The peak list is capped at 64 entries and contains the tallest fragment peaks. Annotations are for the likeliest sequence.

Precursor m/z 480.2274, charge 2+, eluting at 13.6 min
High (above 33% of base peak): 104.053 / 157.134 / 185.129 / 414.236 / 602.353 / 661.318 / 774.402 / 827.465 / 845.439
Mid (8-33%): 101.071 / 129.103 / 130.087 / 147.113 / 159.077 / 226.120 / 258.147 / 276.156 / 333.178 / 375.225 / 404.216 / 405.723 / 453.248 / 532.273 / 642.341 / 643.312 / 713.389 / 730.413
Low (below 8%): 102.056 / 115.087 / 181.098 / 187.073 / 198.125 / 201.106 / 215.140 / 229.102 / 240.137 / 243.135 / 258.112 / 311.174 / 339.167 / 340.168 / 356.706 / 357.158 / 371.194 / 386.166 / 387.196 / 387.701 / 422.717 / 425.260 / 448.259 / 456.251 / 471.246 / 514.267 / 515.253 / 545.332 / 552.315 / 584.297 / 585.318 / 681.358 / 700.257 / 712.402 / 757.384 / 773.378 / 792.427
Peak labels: 147.113 -> y(1) +K | 448.259 -> y(4) +GML | 585.318 -> y(5) +H | 642.341 -> y(6) +G | 773.378 -> y(7) +M | 387.196 -> y(7)²⁺ | 422.717 -> y(8)²⁺ +A | 187.073 -> b(2) +DA | 700.257 -> b(7) | 129.103 -> y(1)-H2O | 130.087 -> y(1)-NH3 | 159.077 -> a(2) | 104.053 -> M immonium
Best hit: DAMGHGMLK
Match probability: 0.99
Alternative assignments: n/a
Share of listed intensity explained: 19%
Observed mass: 958.440 Da
Order not fixed by the main ion series: G6-M7
Apparently also in the isolation window: MPQGGIVEK (2+, m/z 479.76): 229.102 -> b(2) | 276.156 -> y(2) | 357.158 -> b(3) | 375.225 -> y(3) | 545.332 -> y(5) | 602.353 -> y(6) | 730.413 -> y(7) | 827.465 -> y(8)

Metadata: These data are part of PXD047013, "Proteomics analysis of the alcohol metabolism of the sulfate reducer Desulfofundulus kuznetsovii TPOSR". Organism(s): Desulfofundulus sp. TPOSR. enzyme=trypsin. MS instrument: Orbitrap Exploris 480 | fragmentation: HCD.